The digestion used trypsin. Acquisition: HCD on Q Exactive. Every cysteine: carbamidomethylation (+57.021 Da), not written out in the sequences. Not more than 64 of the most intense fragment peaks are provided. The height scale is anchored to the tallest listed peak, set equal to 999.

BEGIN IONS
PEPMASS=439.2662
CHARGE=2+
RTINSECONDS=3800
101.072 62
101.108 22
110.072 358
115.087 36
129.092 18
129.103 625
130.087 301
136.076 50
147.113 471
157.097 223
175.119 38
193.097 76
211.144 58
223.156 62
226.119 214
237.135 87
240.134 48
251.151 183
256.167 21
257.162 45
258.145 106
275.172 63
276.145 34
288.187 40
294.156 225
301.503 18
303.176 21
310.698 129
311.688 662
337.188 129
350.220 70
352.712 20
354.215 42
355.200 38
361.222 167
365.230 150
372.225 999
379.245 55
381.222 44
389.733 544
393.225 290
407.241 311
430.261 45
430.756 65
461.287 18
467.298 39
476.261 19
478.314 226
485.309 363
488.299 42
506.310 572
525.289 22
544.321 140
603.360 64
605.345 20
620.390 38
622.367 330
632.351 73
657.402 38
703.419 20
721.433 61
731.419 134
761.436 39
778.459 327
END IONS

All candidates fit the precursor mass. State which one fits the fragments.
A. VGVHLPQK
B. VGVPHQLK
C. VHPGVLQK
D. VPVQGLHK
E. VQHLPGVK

A - VGVHLPQK.

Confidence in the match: 0.99
Ion assignments:
101.072,imm Q
101.108,imm K
110.072,imm H
129.103,a2
130.087,y1-17
147.113,y1
157.097,b2
211.144,internal LP
223.156,internal HL-28
226.119,internal PQ
237.135,internal VH
251.151,internal HL
256.167,b3
257.162,y2-18
258.145,y2-17
275.172,y2
294.156,internal GVH
303.176,y5-17^2+
311.688,y5^2+
350.220,internal VHL
352.712,y6-17^2+
354.215,y3-18
355.200,y3-17
361.222,y6^2+
365.230,a4
372.225,y3
381.222,y7-17^2+
389.733,y7^2+
393.225,b4
407.241,internal GVHL
430.261,precursor-18^2+
430.756,precursor-17^2+
467.298,y4-18
476.261,internal HLPQ
478.314,a5
485.309,y4
488.299,b5-18
506.310,b5
603.360,b6
605.345,y5-17
622.367,y5
721.433,y6
731.419,b7
761.436,y7-17
778.459,y7